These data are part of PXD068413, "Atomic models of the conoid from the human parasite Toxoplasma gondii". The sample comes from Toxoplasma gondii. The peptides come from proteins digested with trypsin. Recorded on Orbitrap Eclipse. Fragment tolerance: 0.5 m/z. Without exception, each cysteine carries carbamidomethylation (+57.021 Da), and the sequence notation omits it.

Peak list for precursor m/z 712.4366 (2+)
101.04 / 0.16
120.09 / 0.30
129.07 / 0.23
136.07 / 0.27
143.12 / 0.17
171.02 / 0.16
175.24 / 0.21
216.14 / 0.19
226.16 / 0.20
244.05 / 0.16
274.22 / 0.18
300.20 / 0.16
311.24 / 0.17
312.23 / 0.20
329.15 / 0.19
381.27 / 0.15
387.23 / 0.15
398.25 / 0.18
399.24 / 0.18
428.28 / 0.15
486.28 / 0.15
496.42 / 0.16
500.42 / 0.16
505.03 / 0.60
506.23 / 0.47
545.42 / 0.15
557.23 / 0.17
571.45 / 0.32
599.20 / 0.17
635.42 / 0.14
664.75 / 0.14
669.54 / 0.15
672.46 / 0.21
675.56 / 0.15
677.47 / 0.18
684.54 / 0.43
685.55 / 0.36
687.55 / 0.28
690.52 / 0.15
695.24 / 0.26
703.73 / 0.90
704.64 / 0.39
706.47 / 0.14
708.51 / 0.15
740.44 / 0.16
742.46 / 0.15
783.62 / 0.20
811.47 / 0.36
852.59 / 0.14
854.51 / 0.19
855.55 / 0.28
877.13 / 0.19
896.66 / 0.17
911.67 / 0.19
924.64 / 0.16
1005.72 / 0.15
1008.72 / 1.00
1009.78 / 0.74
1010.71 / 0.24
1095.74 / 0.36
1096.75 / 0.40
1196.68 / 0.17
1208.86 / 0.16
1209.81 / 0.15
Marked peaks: 175.24 (y1+ +R), 500.42 (y4+ +VLL), 571.45 (y5+ +A), 684.54 (y6+ +I), 783.62 (y7+ +V), 911.67 (y8+ +Q), 1008.72 (y9+ +P), 505.03 (y9++), 1095.74 (y10+ +S), 1208.86 (y11+ +L), 216.14 (b2+ +QS), 329.15 (b3+ +L), 740.44 (b7+), 924.64 (b9+ +IA), 311.24 (b3-H2O+), 312.23 (b3-NH3+), 398.25 (b4-H2O+), 399.24 (b4-NH3+), 1005.72 (b10-H2O+), 101.04 (a1+), 703.73 (precursor-H2O++), 1009.78 (y9+ 13C), 1209.81 (y11+ 13C)
Ranking:
* QSLSPQVIAVLLR [confident]
Modifications: none; Molecular formula: C64H114N18O18; Calculated mass: 1422.8558 Da; Precursor mass error: +2.0 ppm; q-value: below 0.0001; From protein: RNA-editing substrate-binding complex 6 protein domain-containing protein (TGME49_254810, S8F752); Protein positions: 673-685; Taxon: Toxoplasma gondii; Neutral mass: 1422.859 Da